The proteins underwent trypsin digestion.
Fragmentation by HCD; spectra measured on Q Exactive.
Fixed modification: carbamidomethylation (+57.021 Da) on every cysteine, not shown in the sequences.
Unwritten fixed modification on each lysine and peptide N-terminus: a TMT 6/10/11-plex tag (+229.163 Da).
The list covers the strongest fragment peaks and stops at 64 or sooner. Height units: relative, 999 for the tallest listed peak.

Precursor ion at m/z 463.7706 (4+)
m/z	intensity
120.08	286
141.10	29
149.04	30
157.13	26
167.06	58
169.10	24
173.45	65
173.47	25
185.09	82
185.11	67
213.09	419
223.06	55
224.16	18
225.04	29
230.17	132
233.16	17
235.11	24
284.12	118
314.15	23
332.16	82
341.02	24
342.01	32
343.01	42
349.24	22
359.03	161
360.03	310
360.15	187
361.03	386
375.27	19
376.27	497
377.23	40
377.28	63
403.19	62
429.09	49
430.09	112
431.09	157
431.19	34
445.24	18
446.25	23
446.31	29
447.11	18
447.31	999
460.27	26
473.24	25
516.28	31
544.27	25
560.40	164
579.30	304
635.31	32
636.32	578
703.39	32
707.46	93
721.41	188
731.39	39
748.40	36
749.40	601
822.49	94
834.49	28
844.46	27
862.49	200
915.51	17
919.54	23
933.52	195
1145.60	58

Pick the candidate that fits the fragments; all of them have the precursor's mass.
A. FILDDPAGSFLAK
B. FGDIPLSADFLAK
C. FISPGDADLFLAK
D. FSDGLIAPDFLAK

It's D: FSDGLIAPDFLAK.

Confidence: secure, 99%
Annotation: 376.27 y1 | 447.31 y2 | 224.16 y2²⁺ | 560.40 y3 | 707.46 y4 | 822.49 y5 | 919.54 y6 | 460.27 y6²⁺ | 377.23 b1 | 579.30 b3 | 636.32 b4 | 749.40 b5 | 862.49 b6 | 933.52 b7 | 1145.60 b9 | 731.39 b5-H2O | 915.51 b7-H2O | 349.24 a1 | 721.41 a5 | 834.49 a6 | 141.10 int AP-CO | 169.10 int AP | 185.09 int PD-CO | 213.09 int PD | 284.12 int APD | 360.15 int PDF | 431.19 int APDF | 473.24 int PDFL | 544.27 int PDFLA | 120.08 imm. F | 230.17 whole tag